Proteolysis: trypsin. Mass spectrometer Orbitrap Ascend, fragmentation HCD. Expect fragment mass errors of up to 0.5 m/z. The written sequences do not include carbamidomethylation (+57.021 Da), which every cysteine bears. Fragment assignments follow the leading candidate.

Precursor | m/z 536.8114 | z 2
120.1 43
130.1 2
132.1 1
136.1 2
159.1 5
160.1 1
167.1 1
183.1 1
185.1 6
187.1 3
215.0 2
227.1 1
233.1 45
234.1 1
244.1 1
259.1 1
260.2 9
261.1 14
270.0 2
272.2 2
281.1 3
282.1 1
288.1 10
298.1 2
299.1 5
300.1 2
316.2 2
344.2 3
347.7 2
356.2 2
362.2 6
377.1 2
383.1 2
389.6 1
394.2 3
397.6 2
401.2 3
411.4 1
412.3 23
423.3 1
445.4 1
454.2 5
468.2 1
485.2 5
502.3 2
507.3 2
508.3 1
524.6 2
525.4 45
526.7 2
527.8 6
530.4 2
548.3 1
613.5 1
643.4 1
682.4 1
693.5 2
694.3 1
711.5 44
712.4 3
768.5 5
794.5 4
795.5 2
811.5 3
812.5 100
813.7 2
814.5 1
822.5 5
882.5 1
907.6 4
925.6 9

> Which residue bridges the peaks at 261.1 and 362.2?
Measured gap 101.1 versus residue mass 101.0: a match to threonine (T).

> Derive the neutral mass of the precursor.
1071.608 Da, found by subtracting 1.00728 from the m/z and multiplying the difference by 2.

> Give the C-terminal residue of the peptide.
The residue is arginine (R).

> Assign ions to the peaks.
159.1,Imm-W
185.1,y1+
233.1,a2+
261.1,b2+
299.1,y2+
344.2,b3-H2O+
362.2,b3+
394.2,y3-H2O+
412.3,y3+
507.3,y4-H2O+
525.4,y4+
711.5,y5+
712.4,y5+ M+1
794.5,y6-H2O+
812.5,y6+
813.7,y6+ M+1
907.6,y7-H2O+
925.6,y7+

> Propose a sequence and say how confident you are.
FLTWILNR(+10) - 0.99

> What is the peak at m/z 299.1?
m/z 299.1: y2+, the last 2 residues (NR), charge 1+.

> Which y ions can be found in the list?
y1, y2, y3, y4, y5, y6 and y7.

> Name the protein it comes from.
Asparagine--tRNA ligase, cytoplasmic (NARS1, O43776), residues 523 to 530.

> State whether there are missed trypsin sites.
There are none.